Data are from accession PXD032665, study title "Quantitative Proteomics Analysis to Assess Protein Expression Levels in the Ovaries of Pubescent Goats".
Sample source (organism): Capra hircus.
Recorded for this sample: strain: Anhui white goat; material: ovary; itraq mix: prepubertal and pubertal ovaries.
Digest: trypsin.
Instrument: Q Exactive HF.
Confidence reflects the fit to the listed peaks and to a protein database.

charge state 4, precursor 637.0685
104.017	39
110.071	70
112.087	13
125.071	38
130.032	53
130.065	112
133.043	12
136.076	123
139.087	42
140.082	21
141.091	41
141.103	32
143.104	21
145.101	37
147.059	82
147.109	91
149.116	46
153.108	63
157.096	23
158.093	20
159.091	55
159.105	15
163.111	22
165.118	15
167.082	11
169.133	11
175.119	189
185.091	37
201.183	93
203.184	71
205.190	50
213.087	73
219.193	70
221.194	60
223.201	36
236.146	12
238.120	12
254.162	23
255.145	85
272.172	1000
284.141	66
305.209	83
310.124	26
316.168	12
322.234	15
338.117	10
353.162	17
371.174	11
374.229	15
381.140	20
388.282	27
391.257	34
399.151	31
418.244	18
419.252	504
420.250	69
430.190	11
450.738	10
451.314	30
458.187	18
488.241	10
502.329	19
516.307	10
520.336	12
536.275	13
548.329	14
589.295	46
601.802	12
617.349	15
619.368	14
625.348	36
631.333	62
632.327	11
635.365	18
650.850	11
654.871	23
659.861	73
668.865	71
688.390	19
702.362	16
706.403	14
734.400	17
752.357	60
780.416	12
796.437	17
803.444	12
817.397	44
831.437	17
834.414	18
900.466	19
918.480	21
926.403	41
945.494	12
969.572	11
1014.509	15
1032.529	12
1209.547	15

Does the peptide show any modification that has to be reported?
Yes, it has an iTRAQ 8-plex tag on the N-terminus, an iTRAQ 8-plex tag on K6 and propionamide on C10.

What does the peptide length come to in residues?
The peptide is 16 residues long.

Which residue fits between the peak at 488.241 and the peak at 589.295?
The residue matching the gap of 101.054 is threonine (T), residue mass 101.048.

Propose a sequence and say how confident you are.
(itraq8)-NPDADK(itraq8)SPWC(pam)YTTDPR - 0.90

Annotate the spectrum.
immonium R-NH3 112.087
immonium Y 136.076
internal SP-CO 157.096
y1-NH3+ 158.093
immonium W 159.091
internal SP-H2O 167.082
y1+ 175.119
internal SP 185.091
internal PD 213.087
y2-H2O+ 254.162
y2-NH3+ 255.145
y2+ 272.172
internal PW 284.141
internal C(pam)Y-CO 310.124
internal C(pam)Y 338.117
a1+ 391.257
internal PDAD 399.151
b1+ 419.252
internal PWC(pam) 458.187
y4+ 488.241
internal K(itraq8)S-H2O 502.329
b2+ 516.307
internal K(itraq8)S 520.336
internal DK(itraq8) 548.329
y5+ 589.295
internal ADK(itraq8) 619.368
b6++ 625.348
b3+ 631.333
internal DK(itraq8)S 635.365
b7-H2O++ 659.861
b7++ 668.865
b4+ 702.362
internal ADK(itraq8)S 706.403
internal DADK(itraq8) 734.400
y6+ 752.357
b5+ 817.397
internal PDADK(itraq8)S 918.480
y7+ 926.403
y9+ 1209.547

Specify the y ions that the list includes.
y1, y2, y4, y5, y6, y7 and y9.

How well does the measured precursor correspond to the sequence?
The m/z calculates to 637.0705, so the error is -3.1 ppm.

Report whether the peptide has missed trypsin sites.
Cleavage was missed after K6, for a total of 1.